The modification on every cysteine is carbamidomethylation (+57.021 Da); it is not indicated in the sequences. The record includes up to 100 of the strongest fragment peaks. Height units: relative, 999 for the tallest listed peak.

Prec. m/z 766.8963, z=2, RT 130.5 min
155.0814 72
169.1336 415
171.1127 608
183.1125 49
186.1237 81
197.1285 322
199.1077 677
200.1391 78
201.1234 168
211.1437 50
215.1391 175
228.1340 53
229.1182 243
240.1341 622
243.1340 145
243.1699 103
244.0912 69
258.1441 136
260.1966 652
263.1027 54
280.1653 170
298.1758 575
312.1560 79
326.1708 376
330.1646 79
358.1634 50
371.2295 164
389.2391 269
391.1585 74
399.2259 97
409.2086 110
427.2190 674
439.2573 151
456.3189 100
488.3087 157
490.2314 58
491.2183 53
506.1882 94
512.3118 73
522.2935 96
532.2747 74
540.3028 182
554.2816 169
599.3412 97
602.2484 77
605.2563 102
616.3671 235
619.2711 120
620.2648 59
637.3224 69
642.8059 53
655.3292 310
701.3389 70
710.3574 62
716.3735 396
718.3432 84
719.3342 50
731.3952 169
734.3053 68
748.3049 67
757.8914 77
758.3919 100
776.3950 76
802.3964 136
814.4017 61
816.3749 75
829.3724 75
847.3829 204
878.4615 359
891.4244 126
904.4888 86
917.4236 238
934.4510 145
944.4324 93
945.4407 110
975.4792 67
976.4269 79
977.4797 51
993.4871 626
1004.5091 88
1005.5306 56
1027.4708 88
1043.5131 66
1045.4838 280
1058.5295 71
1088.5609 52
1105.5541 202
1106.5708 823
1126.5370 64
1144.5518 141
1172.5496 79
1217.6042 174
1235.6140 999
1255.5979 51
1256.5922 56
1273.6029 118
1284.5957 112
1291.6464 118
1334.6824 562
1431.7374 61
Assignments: 169.1336 internal-PV-CO, 171.1127 a2, 197.1285 internal-PV, 199.1077 b2, 200.1391 internal-QV-CO, 201.1234 internal-VE-CO, 215.1391 internal-EL-CO, 228.1340 internal-QV, 229.1182 internal-VE, 240.1341 internal-EK-H2O, 243.1340 internal-EL, 243.1699 y2-NH3, 244.0912 internal-DQ, 258.1441 internal-EK, 260.1966 y2, 263.1027 internal-DF, 280.1653 b3-H2O, 298.1758 b3, 326.1708 internal-PVE, 358.1634 internal-ELD, 371.2295 y3-H2O, 389.2391 y3, 391.1585 internal-FDQ, 399.2259 a4, 409.2086 b4-H2O, 427.2190 b4, 439.2573 internal-PVEL, 488.3087 y4, 490.2314 internal-FDQV, 506.1882 internal-DFDQ, 512.3118 a5, 522.2935 b5-H2O, 540.3028 b5, 554.2816 internal-PVELD, 599.3412 y5-NH3, 616.3671 y5, 637.3224 b6-H2O, 655.3292 b6, 716.3735 y12++, 731.3952 y6, 757.8914 precursor-H2O++, 758.3919 precursor-H2O++ isotope, 802.3964 b7, 878.4615 y7, 917.4236 b8, 975.4792 y8-H2O, 993.4871 y8, 1027.4708 b9-H2O, 1045.4838 b9, 1088.5609 y9-H2O, 1106.5708 y9, 1126.5370 b10-H2O, 1144.5518 b10, 1217.6042 y10-H2O, 1235.6140 y10, 1273.6029 b11, 1334.6824 y11, 1431.7374 y12
Best match: TPVELDFDQVEKI
Certainty: near certain, 99%
Close rivals: n/a
Mods: none
Formula: C69H109N15O24
Calculated monoisotopic mass: 1531.7770 Da
Mass error: +0.7 ppm
Intensity explained: 80%
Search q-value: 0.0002
Protein match: Transcription termination/antitermination protein NusG (nusG, O67757)
Position in protein: 236-248
Taxon: Aquifex aeolicus
Measured neutral mass: 1531.778 Da

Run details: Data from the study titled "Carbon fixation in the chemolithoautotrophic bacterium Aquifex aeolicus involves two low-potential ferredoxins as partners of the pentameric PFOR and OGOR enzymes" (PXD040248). Material from Aquifex aeolicus was analysed. Conditions of this sample: strain: VF5; material: cells; medium: SME mineral medium with thiosulfate under H2/CO2; time: late exponential phase; extract: total protein extract (5% SDS), S-Trap digestion. Digest: trypsin. The instrument was Q Exactive, and the fragmentation method was HCD.